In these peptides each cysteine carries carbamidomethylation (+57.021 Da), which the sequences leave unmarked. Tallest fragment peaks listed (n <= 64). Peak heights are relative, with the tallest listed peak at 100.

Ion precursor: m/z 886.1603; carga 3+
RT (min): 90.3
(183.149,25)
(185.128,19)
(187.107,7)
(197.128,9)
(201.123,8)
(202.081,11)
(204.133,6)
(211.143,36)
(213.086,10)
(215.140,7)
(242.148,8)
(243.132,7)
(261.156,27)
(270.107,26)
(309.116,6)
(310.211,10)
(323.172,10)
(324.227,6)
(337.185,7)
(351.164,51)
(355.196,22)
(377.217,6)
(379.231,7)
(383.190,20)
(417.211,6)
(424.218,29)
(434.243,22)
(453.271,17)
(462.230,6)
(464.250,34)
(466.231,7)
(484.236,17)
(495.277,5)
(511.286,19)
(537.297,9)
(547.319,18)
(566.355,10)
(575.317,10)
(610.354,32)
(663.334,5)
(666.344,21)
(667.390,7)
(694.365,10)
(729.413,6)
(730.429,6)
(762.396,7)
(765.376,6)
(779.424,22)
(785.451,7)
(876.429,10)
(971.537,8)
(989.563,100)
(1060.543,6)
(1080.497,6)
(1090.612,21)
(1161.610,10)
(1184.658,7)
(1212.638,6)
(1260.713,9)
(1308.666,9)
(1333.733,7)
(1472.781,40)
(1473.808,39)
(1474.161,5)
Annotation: no assignments
Interpretation: unidentified
Neutral mass: 2655.459 Da

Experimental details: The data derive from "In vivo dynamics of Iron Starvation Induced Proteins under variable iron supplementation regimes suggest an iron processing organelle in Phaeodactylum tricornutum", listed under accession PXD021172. The sample was sourced from Phaeodactylum tricornutum. The sample: material: cells. Proteolysis was carried out with trypsin. The mass spectrometer was Q Exactive Plus.